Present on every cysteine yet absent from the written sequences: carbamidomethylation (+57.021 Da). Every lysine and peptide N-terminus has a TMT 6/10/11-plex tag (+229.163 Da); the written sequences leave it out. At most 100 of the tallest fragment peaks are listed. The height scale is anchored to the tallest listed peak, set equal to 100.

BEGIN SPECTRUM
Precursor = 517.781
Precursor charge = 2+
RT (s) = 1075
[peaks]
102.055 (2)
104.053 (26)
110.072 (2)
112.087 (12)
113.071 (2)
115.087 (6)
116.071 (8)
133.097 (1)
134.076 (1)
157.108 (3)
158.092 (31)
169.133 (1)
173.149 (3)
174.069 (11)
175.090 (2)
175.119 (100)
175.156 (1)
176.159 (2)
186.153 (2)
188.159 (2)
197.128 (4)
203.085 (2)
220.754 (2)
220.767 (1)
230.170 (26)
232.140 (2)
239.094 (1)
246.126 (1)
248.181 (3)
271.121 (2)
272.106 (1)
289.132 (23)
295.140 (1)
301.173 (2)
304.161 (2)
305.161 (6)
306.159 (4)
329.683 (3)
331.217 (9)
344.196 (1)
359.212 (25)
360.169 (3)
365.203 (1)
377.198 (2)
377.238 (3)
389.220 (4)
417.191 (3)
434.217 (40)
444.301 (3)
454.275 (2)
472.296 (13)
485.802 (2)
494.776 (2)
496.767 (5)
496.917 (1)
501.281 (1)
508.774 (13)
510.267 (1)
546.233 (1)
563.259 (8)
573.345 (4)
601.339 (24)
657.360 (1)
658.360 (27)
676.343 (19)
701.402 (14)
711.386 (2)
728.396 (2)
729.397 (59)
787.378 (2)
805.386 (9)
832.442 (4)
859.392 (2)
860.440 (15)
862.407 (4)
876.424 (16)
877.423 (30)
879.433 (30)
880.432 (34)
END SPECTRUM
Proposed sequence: ELEGAMR, 0.99
PTMs: only the fixed ones
Matched intensity: 70%
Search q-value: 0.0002
Measured neutral mass: 1033.547 Da
Annotated peaks: y(1) 175.119, y(2) 306.159, y(3) 377.198, y(4) 434.217, y(5) 563.259, y(6) 676.343, b(1) 359.212, b(2) 472.296, b(3) 601.339, b(4) 658.360, b(5) 729.397, b(6) 860.440, y(1)-H2O 157.108, y(1)-NH3 158.092, y(2)-NH3 289.132, y(3)-NH3 360.169, y(4)-NH3 417.191, y(5)-NH3 546.233, b(5)-H2O 711.386, a(1) 331.217, a(2) 444.301, a(3) 573.345, a(5) 701.402, a(6) 832.442, p-H2O++ 508.774, int. AM-CO 175.090, int. AM 203.085, imm. E 102.055, imm. M 104.053, imm. R-NH3 112.087, intact tag 230.170

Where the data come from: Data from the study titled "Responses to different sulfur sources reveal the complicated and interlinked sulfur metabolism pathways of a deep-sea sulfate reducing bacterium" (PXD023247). Sample origin: Oceanidesulfovibrio marinus. Experimental condition: run type: fraction series; strain: CS1; material: cells. Protein cleavage by trypsin. Measured on Q Exactive Plus (HCD).